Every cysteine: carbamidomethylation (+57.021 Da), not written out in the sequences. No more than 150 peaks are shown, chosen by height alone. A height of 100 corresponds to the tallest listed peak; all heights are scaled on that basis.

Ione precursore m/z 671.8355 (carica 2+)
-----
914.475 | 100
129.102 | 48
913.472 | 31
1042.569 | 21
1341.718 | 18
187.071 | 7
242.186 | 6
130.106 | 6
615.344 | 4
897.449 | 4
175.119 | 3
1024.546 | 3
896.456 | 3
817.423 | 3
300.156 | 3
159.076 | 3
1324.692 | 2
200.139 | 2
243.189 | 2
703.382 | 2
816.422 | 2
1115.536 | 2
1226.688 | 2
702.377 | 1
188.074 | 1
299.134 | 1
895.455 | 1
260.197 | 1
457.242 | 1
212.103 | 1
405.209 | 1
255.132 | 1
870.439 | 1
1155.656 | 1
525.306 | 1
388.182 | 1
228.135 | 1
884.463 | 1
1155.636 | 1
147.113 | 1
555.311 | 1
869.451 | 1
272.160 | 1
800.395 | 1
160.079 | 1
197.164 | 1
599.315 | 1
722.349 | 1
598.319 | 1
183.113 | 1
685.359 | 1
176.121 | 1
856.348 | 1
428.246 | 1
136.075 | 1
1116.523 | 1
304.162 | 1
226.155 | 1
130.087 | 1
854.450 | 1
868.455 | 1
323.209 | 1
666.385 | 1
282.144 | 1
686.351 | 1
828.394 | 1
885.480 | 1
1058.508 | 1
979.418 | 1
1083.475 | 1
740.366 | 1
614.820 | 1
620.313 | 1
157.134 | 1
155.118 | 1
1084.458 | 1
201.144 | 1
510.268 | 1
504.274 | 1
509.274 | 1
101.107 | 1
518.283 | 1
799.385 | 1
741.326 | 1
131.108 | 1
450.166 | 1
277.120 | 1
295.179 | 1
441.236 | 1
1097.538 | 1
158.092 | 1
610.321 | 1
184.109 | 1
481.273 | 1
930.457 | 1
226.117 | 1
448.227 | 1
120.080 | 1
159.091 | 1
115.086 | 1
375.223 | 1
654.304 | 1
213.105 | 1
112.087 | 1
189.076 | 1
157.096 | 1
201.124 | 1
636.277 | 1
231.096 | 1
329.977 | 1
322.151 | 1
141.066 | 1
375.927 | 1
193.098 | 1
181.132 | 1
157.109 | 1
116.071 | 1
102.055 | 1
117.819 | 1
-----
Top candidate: NLGYNDKYDLK
Est. probability: 90%
Modifications: none; Precursor mass error: -0.0 ppm
Matched peaks:
mz,ion
101.107,immonium K
129.102,y1-H2O
130.087,y1-NH3
130.106,y1-H2O isotope
131.108,y1-H2O 2nd isotope
136.075,immonium Y
147.113,y1
200.139,a2
201.144,a2 isotope
228.135,b2
242.186,y2-H2O
243.189,y2-H2O isotope
260.197,y2
375.223,y3
448.227,b4
614.820,y10++
666.385,y5
895.455,y7
1058.508,y8
1083.475,b9
1097.538,y9-H2O
1115.536,y9

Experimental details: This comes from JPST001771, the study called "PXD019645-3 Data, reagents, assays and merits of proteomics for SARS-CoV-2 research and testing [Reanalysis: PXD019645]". The sample: material: cells. Enzyme used for proteolysis: trypsin. Spectra were acquired on Orbitrap Fusion Lumos.